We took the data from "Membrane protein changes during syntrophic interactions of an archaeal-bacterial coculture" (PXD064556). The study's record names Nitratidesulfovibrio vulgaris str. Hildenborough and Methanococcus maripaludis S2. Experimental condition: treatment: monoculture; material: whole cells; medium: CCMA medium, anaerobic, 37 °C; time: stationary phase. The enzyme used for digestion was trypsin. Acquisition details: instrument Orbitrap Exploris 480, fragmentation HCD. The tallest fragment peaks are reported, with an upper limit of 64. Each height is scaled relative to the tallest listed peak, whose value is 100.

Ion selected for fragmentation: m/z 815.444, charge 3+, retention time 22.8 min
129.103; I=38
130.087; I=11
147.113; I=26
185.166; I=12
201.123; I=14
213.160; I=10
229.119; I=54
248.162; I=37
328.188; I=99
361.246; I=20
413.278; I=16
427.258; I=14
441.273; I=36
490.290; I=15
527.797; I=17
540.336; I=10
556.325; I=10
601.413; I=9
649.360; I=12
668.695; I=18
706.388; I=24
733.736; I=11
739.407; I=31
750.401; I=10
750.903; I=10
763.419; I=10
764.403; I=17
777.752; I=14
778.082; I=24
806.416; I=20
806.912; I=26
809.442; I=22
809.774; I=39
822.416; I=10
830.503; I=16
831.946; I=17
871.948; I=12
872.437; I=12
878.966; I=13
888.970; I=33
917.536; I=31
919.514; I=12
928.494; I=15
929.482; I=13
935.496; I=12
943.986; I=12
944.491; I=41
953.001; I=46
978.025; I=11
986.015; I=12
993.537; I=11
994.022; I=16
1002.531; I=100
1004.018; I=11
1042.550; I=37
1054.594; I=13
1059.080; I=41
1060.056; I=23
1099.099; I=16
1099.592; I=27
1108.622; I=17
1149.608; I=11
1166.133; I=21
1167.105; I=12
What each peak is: [(147.113, "y1 +K"), (248.162, "y2 +T"), (361.246, "y3 +I"), (490.290, "y4 +E"), (830.503, "y8"), (917.536, "y9 +S"), (1054.594, "y10 +H"), (527.797, "y10^2"), (649.360, "y12^2 +KD"), (763.419, "y14^2 +VE"), (831.946, "y15^2 +H"), (888.970, "y16^2 +N"), (953.001, "y17^2 +Q"), (1002.531, "y18^2 +V"), (1059.080, "y19^2 +I"), (706.388, "y19^3"), (1108.622, "y20^2 +V"), (739.407, "y20^3"), (1166.133, "y21^2 +D"), (777.752, "y21^3"), (229.119, "b2 +ID"), (328.188, "b3 +V"), (441.273, "b4 +I"), (540.336, "b5 +V"), (919.514, "b8 +QNH"), (764.403, "b13^2"), (871.948, "b16^2 +SGA"), (928.494, "b17^2 +L"), (978.025, "b18^2 +V"), (1042.550, "b19^2 +E"), (1099.099, "b20^2 +I"), (1149.608, "b21^2 +T"), (129.103, "y1-H2O"), (130.087, "y1-NH3"), (943.986, "y17-H2O^2"), (944.491, "y17-NH3^2"), (993.537, "y18-H2O^2"), (994.022, "y18-NH3^2"), (1099.592, "y20-H2O^2"), (201.123, "a2"), (413.278, "a4"), (809.442, "precursor-H2O^3"), (809.774, "precursor-NH3^3"), (185.166, "VI-CO internal"), (213.160, "VI internal"), (427.258, "DVIV internal"), (778.082, "y21^3 isotope")]
Peptide: IDVIVQNHVEKDHSGALVEITK
Chance of being right: 0.99
Formula: C107H178N30O35
Share of listed intensity explained: 84%
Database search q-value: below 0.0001
Precursor neutral mass: 2443.310 Da